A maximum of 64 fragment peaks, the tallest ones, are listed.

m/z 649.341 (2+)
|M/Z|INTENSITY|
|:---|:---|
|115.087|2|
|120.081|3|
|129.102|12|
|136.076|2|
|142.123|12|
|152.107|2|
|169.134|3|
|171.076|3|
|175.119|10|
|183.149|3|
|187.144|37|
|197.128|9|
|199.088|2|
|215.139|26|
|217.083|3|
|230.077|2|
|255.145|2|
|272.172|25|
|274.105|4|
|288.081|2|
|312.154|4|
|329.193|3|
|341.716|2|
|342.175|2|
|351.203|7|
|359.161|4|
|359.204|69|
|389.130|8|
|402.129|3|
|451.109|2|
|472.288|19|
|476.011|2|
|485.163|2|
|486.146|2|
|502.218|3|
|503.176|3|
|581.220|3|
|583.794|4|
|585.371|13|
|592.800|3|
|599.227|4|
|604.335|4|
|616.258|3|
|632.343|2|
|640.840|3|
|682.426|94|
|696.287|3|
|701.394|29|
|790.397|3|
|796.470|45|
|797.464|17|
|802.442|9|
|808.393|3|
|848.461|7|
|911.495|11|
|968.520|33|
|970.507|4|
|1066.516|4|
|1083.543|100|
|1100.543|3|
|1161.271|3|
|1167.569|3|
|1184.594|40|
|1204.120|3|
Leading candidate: ITDGDNPLLSPR
Match probability: 99%
Chemical formula: C55H92N16O20
Monoisotopic mass: 1296.6674 Da
Intensity explained: 79%
From protein: Protein FAM13C (FAM13C, Q8NE31)
Location: 229-240
Organism: Homo sapiens
Assigned peaks: 175.12 y(1); 187.14 a(2); 197.13 b(2)-H2O; 215.14 b(2); 217.08 int(TD); 230.08 int(DN); 255.15 y(2)-NH3; 272.17 y(2); 274.11 int(TDG); 288.08 int(DGD); 312.15 b(3)-H2O; 341.72 y(6)++; 342.18 y(3)-NH3; 359.20 y(3); 389.13 int(TDGD); 402.13 int(DGDN); 472.29 y(4); 502.22 b(5); 583.79 y(11)-H2O++; 585.37 y(5); 592.80 y(11)++; 599.23 b(6)-NH3; 616.26 b(6); 682.43 y(6); 696.29 b(7)-NH3; 796.47 y(7); 911.50 y(8); 968.52 y(9); 1066.52 y(10)-NH3; 1083.54 y(10); 1167.57 y(11)-NH3; 1184.59 y(11)

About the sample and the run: The sample is from Homo sapiens. Fragmentation used: HCD.